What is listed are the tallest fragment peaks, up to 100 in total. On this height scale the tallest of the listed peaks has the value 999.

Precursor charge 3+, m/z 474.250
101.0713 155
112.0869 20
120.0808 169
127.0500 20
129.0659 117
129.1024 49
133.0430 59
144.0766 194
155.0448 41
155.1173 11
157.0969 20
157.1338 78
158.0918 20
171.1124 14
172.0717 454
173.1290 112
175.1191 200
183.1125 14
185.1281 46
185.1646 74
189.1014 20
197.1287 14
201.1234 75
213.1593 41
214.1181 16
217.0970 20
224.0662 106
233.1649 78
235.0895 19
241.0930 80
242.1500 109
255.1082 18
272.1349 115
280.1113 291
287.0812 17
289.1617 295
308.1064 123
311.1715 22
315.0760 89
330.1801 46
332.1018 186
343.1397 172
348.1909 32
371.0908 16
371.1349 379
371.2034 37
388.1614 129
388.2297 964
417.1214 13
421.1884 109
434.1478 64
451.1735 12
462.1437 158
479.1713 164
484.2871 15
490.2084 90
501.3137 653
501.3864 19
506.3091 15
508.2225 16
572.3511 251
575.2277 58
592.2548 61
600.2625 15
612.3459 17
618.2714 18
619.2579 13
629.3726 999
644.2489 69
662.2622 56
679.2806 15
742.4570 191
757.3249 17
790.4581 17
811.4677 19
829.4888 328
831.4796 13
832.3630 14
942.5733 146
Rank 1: (+43.01)-QC(+57.02)FLSLGALVNR [75%]; alternatively anything else [25%]
Precursor neutral mass: 1419.728 Da
Labelled peaks: 101.0713 (imm Q), 112.0869 (imm R-17), 120.0808 (imm F), 129.0659 (internal GA), 133.0430 (imm C(cam)), 144.0766 (a1), 157.1338 (internal AL-28), 158.0918 (y1-17), 171.1124 (internal LG), 172.0717 (b1), 173.1290 (internal LS-28), 175.1191 (y1), 183.1125 (internal LS-18), 185.1281 (internal AL), 185.1646 (internal LV-28), 201.1234 (internal LS), 213.1593 (internal LV), 214.1181 (internal VN), 242.1500 (internal LGA), 272.1349 (y2-17), 280.1113 (internal C(+57.02)F-28), 289.1617 (y2), 308.1064 (internal C(+57.02)F), 315.0760 (b2-17), 330.1801 (internal FLS-18), 332.1018 (b2), 348.1909 (internal FLS), 371.2034 (y3-17), 388.2297 (y3), 421.1884 (internal C(+57.02)FL), 451.1735 (a3), 462.1437 (b3-17), 479.1713 (b3), 484.2871 (y4-17), 501.3137 (y4), 508.2225 (internal C(+57.02)FLS), 572.3511 (y5), 575.2277 (b4-17), 592.2548 (b4), 612.3459 (y6-17), 629.3726 (y6), 662.2622 (b5-17), 679.2806 (b5), 742.4570 (y7), 829.4888 (y8), 832.3630 (b7-17), 942.5733 (y9)

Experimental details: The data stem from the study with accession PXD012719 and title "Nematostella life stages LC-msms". The origin of the sample is Nematostella vectensis. Digestion enzyme: trypsin. Analysis was carried out on Q Exactive. These are deconvoluted peaks, so an ion of higher charge, the precursor included, can appear at its 1+ m/z.